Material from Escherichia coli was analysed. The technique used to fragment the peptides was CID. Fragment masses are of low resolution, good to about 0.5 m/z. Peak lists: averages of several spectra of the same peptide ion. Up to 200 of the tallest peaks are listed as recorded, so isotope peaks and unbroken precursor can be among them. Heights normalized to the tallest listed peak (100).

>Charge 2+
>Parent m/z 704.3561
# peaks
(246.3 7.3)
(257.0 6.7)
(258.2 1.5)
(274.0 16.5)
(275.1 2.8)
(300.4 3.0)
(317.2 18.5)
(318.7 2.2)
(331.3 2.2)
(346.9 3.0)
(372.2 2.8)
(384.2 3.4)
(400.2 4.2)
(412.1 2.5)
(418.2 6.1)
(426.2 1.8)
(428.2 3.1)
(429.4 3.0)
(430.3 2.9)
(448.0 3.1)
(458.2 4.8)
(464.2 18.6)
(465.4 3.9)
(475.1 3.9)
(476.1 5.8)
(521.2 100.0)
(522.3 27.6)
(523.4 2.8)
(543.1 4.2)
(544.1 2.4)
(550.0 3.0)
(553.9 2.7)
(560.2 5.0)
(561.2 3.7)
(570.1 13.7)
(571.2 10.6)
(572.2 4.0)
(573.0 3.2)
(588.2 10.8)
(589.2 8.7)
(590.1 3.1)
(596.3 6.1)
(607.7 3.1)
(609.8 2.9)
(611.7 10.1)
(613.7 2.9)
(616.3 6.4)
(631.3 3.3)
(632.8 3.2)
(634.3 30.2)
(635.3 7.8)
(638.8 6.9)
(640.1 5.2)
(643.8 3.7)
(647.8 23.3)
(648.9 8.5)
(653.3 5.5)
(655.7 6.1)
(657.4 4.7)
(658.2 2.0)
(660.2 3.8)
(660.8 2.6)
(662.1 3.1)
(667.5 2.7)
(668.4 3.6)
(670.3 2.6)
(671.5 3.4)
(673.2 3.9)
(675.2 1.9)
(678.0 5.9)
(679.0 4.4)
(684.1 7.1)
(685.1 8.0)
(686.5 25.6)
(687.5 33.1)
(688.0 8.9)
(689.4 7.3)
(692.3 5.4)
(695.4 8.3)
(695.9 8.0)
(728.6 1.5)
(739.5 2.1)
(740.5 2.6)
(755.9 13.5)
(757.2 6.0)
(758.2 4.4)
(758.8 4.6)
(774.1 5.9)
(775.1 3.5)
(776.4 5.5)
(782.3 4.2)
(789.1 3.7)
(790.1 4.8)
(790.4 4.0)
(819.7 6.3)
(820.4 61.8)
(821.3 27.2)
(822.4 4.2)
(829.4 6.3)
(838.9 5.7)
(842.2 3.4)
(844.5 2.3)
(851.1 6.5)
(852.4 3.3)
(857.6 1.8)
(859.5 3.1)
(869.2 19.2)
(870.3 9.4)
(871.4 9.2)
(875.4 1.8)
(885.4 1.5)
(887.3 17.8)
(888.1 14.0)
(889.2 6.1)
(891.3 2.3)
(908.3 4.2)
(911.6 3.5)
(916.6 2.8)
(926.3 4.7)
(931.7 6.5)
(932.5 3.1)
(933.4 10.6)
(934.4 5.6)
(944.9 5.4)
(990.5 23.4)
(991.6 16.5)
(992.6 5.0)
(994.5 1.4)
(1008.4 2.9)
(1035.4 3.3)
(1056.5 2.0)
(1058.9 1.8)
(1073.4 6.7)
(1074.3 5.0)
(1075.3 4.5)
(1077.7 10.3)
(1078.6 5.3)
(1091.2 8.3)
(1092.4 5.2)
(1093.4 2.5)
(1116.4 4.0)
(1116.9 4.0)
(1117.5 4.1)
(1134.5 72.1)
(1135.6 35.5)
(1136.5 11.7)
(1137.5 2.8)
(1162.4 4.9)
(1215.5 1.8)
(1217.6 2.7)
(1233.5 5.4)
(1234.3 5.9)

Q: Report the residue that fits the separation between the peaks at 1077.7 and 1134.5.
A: Observed 56.8, residue mass 57.0, matched to glycine (G).

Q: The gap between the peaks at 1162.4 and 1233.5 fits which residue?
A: The gap is 71.1, which matches alanine (A), residue mass 71.0.

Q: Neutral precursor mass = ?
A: 1406.698 Da, calculated as (m/z − 1.00728) × 2.

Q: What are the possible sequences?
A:
* LC(cam)GSGLDALGFAAR (99%)

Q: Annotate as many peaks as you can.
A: 317.2 y3 | 464.2 y4 | 521.2 y5 | 634.3 y6 | 820.4 y8 | 933.4 y9 | 990.5 y10 | 1077.7 y11 | 1134.5 y12 | 647.8 y13 2+ | 274.0 b2 | 418.2 b4 | 475.1 b5 | 588.2 b6 | 887.3 b9 | 1162.4 b12 | 1233.5 b13 | 616.3 y6-H2O | 1117.5 y12-NH3 | 570.1 b6-H2O | 1073.4 b11-H2O | 1215.5 b13-H2O | 560.2 a6 | 695.4 p-H2O 2+ | 465.4 y4 M+1 | 522.3 y5 M+1 | 635.3 y6 M+1 | 821.3 y8 M+1 | 934.4 y9 M+1 | 991.6 y10 M+1 | 1074.3 b11-H2O M+1 | 1078.6 y11 M+1 | 1135.6 y12 M+1

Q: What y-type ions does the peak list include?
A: y3, y4, y5, y6, y8, y9, y10, y11, y12 and y13.

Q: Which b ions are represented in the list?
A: b2, b4, b5, b6, b9, b12 and b13.

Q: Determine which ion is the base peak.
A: Assignment for m/z 521.2: y5, i.e. the last 5 residues (GFAAR), charge 1+.